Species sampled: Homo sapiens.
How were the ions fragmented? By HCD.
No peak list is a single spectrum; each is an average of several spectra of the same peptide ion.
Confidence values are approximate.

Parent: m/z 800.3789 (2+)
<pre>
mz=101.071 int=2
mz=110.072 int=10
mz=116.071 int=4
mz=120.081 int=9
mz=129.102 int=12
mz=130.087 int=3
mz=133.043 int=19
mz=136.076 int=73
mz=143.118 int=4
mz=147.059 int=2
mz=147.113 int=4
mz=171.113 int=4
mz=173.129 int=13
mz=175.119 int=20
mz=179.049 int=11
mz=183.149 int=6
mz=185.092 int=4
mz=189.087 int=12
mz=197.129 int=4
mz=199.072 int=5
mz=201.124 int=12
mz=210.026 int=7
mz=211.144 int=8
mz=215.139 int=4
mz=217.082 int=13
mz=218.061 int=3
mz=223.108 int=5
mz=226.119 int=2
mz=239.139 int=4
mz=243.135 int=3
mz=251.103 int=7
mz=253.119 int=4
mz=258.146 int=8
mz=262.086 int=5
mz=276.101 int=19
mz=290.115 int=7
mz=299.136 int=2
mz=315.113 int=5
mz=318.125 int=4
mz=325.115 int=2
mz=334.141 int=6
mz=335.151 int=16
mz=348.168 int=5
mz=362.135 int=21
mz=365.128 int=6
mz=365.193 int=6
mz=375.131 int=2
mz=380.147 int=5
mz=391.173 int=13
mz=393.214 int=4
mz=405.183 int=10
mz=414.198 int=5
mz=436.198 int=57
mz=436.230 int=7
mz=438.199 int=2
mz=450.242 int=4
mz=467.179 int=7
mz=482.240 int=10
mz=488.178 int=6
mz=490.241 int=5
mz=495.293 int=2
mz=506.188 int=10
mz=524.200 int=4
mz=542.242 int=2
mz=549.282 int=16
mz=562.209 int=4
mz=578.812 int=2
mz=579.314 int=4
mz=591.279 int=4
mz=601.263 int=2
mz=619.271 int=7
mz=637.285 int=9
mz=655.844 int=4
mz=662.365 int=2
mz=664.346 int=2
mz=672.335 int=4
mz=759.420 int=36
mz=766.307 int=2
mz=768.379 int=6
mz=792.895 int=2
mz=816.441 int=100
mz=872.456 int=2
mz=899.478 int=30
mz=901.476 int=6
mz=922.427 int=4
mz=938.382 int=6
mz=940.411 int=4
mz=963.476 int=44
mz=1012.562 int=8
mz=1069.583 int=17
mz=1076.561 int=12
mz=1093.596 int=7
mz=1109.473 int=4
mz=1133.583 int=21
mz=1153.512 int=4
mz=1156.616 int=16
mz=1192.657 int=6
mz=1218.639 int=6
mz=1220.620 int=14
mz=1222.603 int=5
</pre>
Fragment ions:
- y1 +R, 175.119
- y2 +C(+57.02), 335.151
- y3 +T, 436.198
- y4 +I, 549.282
- y5 +L, 662.365
- y6 +P, 759.420
- y7 +G, 816.441
- y8 +M(+15.99), 963.476
- y8²⁺, 482.240
- y9 +L, 1076.561
- y10 +G, 1133.583
- y11 +S, 1220.620
- b2 +DT, 217.082
- b3 +Y, 380.147
- b4 +S, 467.179
- b5 +G, 524.200
- b6 +L, 637.285
- y2-NH3, 318.125
- y8-CH4SO, 899.478
- y8-CH4SO²⁺, 450.242
- y9-CH4SO, 1012.562
- y10-CH4SO, 1069.583
- y11-CH4SO, 1156.616
- b2-H2O, 199.072
- b3-H2O, 362.135
- b5-H2O, 506.188
- b6-H2O, 619.271
- b7-H2O, 766.307
- a2, 189.087
- parent-CH4SO²⁺, 768.379
- int(GL-CO), 143.118
- int(GL), 171.113
- int(PL-CO), 183.149
- int(IT-H2O), 197.129
- int(PL), 211.144
- int(IT), 215.139
- int(YS-CO), 223.108
- int(YS), 251.103
- int(SGL), 258.146
- int(TC(+57.02)), 262.086
- int(SGLM(+15.99)), 405.183
- imm C(cam), 133.043
- imm Y, 136.076
Assignment: DTYSGLM(+15.99)GPLITC(+57.02)R
P(correct): 99%
Chemical formula: C67H110N18O23S2 | Source protein: Ferroxidase HEPHL1 (HEPHL1, Q6MZM0) | Residues the ladder does not order: D1-T2